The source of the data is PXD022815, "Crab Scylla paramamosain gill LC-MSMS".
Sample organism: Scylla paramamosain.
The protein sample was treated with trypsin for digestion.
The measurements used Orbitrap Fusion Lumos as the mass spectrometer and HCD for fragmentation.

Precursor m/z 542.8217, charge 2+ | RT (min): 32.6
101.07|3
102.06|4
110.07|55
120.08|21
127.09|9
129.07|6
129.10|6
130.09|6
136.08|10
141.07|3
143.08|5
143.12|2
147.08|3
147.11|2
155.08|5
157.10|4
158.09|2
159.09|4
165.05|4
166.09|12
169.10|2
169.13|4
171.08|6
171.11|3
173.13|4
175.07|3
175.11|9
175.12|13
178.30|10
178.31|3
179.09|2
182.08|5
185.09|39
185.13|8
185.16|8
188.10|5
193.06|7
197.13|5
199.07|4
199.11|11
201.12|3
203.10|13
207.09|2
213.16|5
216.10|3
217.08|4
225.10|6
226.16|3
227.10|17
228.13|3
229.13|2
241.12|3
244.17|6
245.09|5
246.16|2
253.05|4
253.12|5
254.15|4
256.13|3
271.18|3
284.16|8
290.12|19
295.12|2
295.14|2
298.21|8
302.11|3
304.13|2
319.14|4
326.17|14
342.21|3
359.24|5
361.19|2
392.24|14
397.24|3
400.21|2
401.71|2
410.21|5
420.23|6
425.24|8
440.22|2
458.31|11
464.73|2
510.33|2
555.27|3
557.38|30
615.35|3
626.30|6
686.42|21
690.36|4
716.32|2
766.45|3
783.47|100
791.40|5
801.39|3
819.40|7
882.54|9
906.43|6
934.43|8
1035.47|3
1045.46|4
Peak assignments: 175.12: y1 +R | 246.16: y2 +A | 359.24: y3 +L | 458.31: y4 +V | 557.38: y5 +V | 686.42: y6 +E | 783.47: y7 +P | 392.24: y7++ | 882.54: y8 +V | 203.10: b2 +TT | 158.09: y1-NH3 | 229.13: y2-NH3 | 342.21: y3-NH3 | 766.45: y7-NH3 | 185.09: b2-H2O | 284.16: b3-H2O | 175.11: a2 | 326.17: int VPE | 425.24: int VPEV | 102.06: immonium E
Rank 1: TTVPEVVLAR, probability 99%
Mods: none
Monoisotopic mass: 1083.6288 Da
Share of listed intensity explained: 41%
Protein's organism: Scylla paramamosain
Neutral mass: 1083.629 Da
Cleavage: one end was not made by the enzyme
Stretches of unproven order: none